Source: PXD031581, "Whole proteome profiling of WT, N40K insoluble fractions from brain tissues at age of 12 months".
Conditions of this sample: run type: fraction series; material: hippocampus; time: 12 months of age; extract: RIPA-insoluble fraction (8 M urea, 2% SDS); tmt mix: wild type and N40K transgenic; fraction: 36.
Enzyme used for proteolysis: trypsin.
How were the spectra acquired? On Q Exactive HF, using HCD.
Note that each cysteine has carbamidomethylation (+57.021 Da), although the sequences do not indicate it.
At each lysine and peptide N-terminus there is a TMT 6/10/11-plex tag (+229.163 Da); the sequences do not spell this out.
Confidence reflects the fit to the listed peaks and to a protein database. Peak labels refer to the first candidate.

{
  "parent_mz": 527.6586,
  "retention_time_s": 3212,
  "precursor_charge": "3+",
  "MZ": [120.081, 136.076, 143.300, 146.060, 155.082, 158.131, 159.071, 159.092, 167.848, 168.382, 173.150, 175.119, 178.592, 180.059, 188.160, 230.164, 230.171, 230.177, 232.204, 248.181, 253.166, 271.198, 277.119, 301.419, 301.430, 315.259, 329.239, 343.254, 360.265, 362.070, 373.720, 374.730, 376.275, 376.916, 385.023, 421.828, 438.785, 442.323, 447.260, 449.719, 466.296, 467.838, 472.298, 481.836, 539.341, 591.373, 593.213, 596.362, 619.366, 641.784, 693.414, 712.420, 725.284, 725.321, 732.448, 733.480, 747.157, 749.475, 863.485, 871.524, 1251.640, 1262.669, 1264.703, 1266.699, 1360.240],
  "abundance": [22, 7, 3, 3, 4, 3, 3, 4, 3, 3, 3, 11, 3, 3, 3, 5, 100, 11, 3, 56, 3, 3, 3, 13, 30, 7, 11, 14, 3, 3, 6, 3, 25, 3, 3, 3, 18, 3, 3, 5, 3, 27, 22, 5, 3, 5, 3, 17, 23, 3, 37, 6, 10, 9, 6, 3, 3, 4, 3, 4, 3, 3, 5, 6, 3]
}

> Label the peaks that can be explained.
376.28,y(1)+
539.34,y(2)+
596.36,y(3)+
693.41,y(4)+
343.25,b(1)+
472.30,b(2)+
619.37,b(3)+
732.45,b(4)+
871.52,b(5)-NH3+
315.26,a(1)+
591.37,a(3)+
120.08,imm F
136.08,imm Y
230.17,cleaved tag

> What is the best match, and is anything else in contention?
1. IEFLRPGYK, confident

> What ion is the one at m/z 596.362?
Assignment for m/z 596.362: y(3)+, i.e. the last 3 residues (GYK), charge 1+.